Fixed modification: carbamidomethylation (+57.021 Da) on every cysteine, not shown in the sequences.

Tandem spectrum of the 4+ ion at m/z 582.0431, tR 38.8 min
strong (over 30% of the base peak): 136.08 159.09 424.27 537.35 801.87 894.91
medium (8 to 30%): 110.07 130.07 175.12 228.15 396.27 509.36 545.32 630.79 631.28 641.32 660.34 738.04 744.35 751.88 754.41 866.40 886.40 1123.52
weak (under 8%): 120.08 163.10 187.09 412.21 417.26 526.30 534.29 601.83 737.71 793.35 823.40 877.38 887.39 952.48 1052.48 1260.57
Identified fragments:
ion	m/z
y8	1052.48
y9	1123.52
y10	1260.57
y10²⁺	630.79
y12²⁺	744.35
y13²⁺	801.87
y14²⁺	894.91
b2	228.15
b3²⁺	163.10
b4	424.27
b5	537.35
b8	952.48
b10²⁺	601.83
b13²⁺	751.88
y13-NH3²⁺	793.35
y14-NH3²⁺	886.40
H immonium	110.07
Y immonium	136.08
W immonium	159.09
Matches:
1. RAPVIWDNIHANDYDQ[Deamidated]KRL	75%
2. RAPVIWDNIHAN[Deamidated]DYDQKRL	15%
Localization is not certain.
Protein: Protein O-GlcNAcase (OGA, O60502)
Location: 273-291
Taxon: Homo sapiens

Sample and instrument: organism=Homo sapiens. The sample: strain: Jurkat; extract: K-GG peptide immunoprecipitation; method: SILAC triple labelling (light/medium/heavy), basic reversed-phase fractionation; fraction: basic reversed-phase fraction 7. Fragmentation method: HCD.